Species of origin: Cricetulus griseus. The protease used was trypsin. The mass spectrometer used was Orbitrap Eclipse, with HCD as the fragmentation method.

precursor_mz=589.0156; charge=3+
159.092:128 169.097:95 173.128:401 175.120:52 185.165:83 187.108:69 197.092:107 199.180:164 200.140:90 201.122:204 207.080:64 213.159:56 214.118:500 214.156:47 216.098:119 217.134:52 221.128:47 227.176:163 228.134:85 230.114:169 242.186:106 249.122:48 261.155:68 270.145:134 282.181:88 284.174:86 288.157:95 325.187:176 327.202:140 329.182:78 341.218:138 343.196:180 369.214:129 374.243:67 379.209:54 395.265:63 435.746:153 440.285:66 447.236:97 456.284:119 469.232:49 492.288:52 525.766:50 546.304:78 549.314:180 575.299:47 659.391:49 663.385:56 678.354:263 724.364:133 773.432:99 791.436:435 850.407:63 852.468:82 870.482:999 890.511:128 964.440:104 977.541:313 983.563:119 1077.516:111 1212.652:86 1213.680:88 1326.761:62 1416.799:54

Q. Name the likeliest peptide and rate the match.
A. {"VNILLTQIPNLVYHK": 0.99}

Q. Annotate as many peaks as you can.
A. 197.09 b2-NH3+, 214.12 b2+, 284.17 y2+, 325.19 int. IPN, 327.20 b3+, 341.22 int. NIL, 343.20 int. LTQ, 435.75 y7++, 440.29 b4+, 447.24 y3+, 456.28 int. LLTQ, 492.29 y8++, 546.30 y4+, 659.39 y5+, 663.39 y11++, 773.43 y6+, 870.48 y7+, 983.56 y8+

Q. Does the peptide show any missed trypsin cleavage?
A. No, none.

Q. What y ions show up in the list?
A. y2, y3, y4, y5, y6, y7, y8 and y11.